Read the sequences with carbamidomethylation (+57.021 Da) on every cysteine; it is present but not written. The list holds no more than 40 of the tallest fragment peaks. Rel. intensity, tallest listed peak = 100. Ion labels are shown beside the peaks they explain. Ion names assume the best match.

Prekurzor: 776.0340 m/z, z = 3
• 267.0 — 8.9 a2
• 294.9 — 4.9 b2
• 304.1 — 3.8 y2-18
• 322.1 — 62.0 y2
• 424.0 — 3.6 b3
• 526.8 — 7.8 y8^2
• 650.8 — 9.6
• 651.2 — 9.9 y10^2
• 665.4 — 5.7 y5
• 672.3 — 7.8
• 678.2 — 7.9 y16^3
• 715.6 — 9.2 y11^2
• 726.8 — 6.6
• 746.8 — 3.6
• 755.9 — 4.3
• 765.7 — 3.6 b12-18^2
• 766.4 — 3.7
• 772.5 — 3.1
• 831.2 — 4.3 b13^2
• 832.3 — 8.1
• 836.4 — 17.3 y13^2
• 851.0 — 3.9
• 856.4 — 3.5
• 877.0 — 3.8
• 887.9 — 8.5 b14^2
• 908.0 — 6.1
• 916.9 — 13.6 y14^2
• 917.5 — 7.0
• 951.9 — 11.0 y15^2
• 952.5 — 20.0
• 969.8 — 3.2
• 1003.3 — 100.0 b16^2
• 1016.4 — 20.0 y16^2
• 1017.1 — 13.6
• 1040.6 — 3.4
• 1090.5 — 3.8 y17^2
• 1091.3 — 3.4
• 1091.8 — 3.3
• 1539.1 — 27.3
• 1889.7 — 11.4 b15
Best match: FFEACELEFTHHLIDDFR (confidence 0.99)
Molecular formula: C107H148N26O31S
Intensity explained: 69%
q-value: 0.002
Protein: DsrB: sulfite reductase, dissimilatory-type, beta subunit (dsrB, K0NCW7)
Precursor neutral mass: 2325.080 Da

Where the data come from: Source organism: Desulfobacula toluolica Tol2. The study compares proteomes of the sulfate-reducing bacterium Desulfobacula toluolica Tol2 grown on different organic substrates, as part of a comparative proteogenomic analysis of six Desulfobacteraceae members. Soluble proteins were analysed by gel-free shotgun proteomics for each substrate condition. The proteins were cleaved with trypsin. The experiment used Bruker Daltonics amaZon series as its mass spectrometer. Expect fragment mass errors of up to 0.5 m/z.